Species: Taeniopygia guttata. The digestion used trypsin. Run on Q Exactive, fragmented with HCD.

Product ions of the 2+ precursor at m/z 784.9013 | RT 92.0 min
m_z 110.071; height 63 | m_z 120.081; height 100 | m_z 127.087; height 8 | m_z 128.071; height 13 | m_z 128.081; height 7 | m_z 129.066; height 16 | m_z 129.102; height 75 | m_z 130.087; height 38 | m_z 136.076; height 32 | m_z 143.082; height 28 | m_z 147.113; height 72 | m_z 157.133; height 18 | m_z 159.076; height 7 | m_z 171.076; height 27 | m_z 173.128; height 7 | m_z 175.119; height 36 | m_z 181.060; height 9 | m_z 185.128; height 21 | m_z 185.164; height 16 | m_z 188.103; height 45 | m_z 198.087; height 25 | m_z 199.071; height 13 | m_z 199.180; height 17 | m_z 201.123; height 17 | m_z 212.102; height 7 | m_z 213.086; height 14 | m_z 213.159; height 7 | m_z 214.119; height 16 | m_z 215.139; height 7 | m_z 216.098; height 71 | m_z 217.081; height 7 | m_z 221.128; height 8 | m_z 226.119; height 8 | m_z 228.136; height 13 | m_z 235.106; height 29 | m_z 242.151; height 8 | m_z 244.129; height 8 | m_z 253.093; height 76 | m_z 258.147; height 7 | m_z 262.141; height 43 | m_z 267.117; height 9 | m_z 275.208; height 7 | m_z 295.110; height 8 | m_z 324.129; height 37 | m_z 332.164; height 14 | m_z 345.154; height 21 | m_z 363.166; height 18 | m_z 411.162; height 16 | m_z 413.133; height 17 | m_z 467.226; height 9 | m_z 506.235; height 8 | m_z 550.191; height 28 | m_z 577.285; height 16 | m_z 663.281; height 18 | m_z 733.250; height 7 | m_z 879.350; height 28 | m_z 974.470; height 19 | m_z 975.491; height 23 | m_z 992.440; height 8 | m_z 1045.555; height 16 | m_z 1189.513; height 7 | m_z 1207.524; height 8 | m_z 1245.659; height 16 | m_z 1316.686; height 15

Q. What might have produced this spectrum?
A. DHASIQINISEVDK (prob. 99%)

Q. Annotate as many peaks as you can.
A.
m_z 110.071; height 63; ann immonium H | m_z 120.081; height 100; ann unknown | m_z 127.087; height 8; ann unknown | m_z 128.071; height 13; ann unknown | m_z 128.081; height 7; ann unknown | m_z 129.066; height 16; ann unknown | m_z 129.102; height 75; ann y1-H2O | m_z 130.087; height 38; ann y1-NH3 | m_z 136.076; height 32; ann unknown | m_z 143.082; height 28; ann unknown | m_z 147.113; height 72; ann y1 | m_z 157.133; height 18; ann unknown | m_z 159.076; height 7; ann unknown | m_z 171.076; height 27; ann unknown | m_z 173.128; height 7; ann unknown | m_z 175.119; height 36; ann unknown | m_z 181.060; height 9; ann unknown | m_z 185.128; height 21; ann unknown | m_z 185.164; height 16; ann unknown | m_z 188.103; height 45; ann unknown | m_z 198.087; height 25; ann unknown | m_z 199.071; height 13; ann unknown | m_z 199.180; height 17; ann unknown | m_z 201.123; height 17; ann unknown | m_z 212.102; height 7; ann unknown | m_z 213.086; height 14; ann unknown | m_z 213.159; height 7; ann unknown | m_z 214.119; height 16; ann unknown | m_z 215.139; height 7; ann unknown | m_z 216.098; height 71; ann unknown | m_z 217.081; height 7; ann unknown | m_z 221.128; height 8; ann unknown | m_z 226.119; height 8; ann unknown | m_z 228.136; height 13; ann unknown | m_z 235.106; height 29; ann unknown | m_z 242.151; height 8; ann unknown | m_z 244.129; height 8; ann y2-H2O | m_z 253.093; height 76; ann b2 | m_z 258.147; height 7; ann unknown | m_z 262.141; height 43; ann y2 | m_z 267.117; height 9; ann unknown | m_z 275.208; height 7; ann unknown | m_z 295.110; height 8; ann unknown | m_z 324.129; height 37; ann b3 | m_z 332.164; height 14; ann unknown | m_z 345.154; height 21; ann unknown | m_z 363.166; height 18; ann unknown | m_z 411.162; height 16; ann b4 | m_z 413.133; height 17; ann unknown | m_z 467.226; height 9; ann unknown | m_z 506.235; height 8; ann b5-H2O | m_z 550.191; height 28; ann unknown | m_z 577.285; height 16; ann y5 | m_z 663.281; height 18; ann unknown | m_z 733.250; height 7; ann unknown | m_z 879.350; height 28; ann unknown | m_z 974.470; height 19; ann unknown | m_z 975.491; height 23; ann b9-NH3 | m_z 992.440; height 8; ann unknown | m_z 1045.555; height 16; ann y9 | m_z 1189.513; height 7; ann unknown | m_z 1207.524; height 8; ann unknown | m_z 1245.659; height 16; ann y11 | m_z 1316.686; height 15; ann y12

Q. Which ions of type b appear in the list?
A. b2, b3 and b4.

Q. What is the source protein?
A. Small ribosomal subunit protein eS21 (RPS21, A0A674HS08), residues 67 to 80 (other genes whose proteins hold it: 3).

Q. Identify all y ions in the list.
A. y1, y2, y5, y9, y11 and y12.

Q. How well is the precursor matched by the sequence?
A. Expected m/z 784.8994; deviation +2.5 ppm.